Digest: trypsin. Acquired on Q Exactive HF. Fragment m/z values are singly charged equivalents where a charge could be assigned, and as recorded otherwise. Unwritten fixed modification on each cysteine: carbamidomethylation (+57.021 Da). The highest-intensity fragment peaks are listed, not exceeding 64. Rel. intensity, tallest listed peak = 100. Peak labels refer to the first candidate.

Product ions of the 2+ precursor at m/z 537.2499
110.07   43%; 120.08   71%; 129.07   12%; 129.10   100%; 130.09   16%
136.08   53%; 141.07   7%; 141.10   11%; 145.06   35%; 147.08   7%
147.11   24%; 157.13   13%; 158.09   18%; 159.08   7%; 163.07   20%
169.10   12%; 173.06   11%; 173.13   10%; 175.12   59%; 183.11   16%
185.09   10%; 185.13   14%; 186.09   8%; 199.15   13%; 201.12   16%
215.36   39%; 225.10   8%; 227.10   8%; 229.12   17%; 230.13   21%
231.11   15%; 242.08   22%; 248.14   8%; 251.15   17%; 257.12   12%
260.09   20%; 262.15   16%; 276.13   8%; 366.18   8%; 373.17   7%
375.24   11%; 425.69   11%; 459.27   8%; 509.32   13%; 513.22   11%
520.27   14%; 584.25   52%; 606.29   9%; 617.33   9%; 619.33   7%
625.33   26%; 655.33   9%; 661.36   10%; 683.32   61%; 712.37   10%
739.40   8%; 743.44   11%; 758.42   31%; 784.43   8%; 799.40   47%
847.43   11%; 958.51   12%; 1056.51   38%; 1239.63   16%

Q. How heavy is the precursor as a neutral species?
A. Take the m/z, subtract 1.00728, multiply what remains by 2, and you get 1072.485 Da.

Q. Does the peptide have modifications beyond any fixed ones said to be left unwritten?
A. The answer is yes: oxidation on M4.

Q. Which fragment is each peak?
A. b_6 (683.32) | b_5 (584.25) | Imm-H (110.07) | y_2-H2O (145.06) | y_2 (163.07) | y_3-H2O (260.09) | b_2 (251.15) | b_4 (513.22) | b_8-CH4SO (847.43) | a_6 (655.33) | b_3 (366.18) | y_4-H2O (373.17)

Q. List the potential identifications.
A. HLDM[Oxidation]AVLDGS
Confidence: 0.99
Other candidates: n/a